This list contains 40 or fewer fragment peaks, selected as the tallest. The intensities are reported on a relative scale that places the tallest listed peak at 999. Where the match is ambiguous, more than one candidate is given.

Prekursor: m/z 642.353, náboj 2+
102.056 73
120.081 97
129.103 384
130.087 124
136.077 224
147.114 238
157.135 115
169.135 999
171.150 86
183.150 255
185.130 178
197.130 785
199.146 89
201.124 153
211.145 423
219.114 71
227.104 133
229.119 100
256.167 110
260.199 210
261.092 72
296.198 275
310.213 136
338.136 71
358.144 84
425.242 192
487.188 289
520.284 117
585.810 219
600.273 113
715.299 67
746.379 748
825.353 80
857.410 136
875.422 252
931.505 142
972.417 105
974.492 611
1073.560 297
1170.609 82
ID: IPVVEPEMEIK [99%]
Mods: none
Theoretical neutral mass: 1282.6843 Da
Bond coverage: 8 of 10
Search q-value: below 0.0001
Source protein: Mitochondrial 54S ribosomal protein MRPL50 (CAALFM_C207030CA, A0A1D8PHU0)
Species: Candida albicans
Measured neutral mass: 1282.691 Da
Fragment assignments: 102.056 = imm(E); 129.103 = y1-H2O; 130.087 = y1-NH3; 147.114 = y1; 169.135 = int PV-CO; 171.150 = int VV-CO; 183.150 = a2; 197.130 = int PV; 199.146 = int VV; 201.124 = int VE-CO; 211.145 = b2; 227.104 = int EP; 229.119 = int VE; 260.199 = y2; 261.092 = int EM; 296.198 = int PVV; 310.213 = b3; 358.144 = int PEM; 425.242 = int PVVE; 487.188 = int EPEM; 520.284 = y4; 585.810 = y10++; 600.273 = int PEMEI; 746.379 = y6; 857.410 = y7-H2O; 875.422 = y7; 974.492 = y8; 1073.560 = y9; 1170.609 = y10

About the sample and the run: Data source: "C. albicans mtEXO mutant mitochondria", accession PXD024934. The biological material was derived from Candida albicans. Sample details: material: isolated mitochondria; extract: FASP trypsin digest. Proteins were subjected to digestion with trypsin. Which instrument and fragmentation? LTQ Orbitrap Elite and HCD.